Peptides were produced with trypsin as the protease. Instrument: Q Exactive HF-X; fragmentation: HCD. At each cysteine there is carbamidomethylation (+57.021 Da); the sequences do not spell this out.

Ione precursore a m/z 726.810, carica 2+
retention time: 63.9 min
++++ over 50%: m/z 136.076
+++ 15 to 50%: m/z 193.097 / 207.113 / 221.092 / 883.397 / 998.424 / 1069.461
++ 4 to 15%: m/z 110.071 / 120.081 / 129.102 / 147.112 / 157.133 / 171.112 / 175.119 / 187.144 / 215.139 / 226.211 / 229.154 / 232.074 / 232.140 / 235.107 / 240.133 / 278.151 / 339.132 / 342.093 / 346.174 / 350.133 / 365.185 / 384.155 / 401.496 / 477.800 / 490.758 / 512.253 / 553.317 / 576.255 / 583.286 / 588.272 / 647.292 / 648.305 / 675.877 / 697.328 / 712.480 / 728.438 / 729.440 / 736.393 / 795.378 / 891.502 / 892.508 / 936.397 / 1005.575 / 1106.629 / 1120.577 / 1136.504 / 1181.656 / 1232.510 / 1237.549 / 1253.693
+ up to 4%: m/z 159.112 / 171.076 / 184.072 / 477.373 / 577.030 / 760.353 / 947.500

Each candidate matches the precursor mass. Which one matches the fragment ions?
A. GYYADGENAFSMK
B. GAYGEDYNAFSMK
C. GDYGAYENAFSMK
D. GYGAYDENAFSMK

The answer is A. Matched b and y ions stand at 11 for A, 6 for B, 6 for C and 8 for D.

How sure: 0.99
Annotated peaks:
imm Y	136.076
a2	193.097
y10	1069.461
y9	998.424
y8	883.397
b2	221.092
int YA-CO	207.113
b3	384.155
y3	365.185
y4	512.253
imm F	120.081
y1-H2O	129.102
int YA	235.107
y1	147.112
y6	697.328
y5	583.286
int YAD	350.133
y2	278.151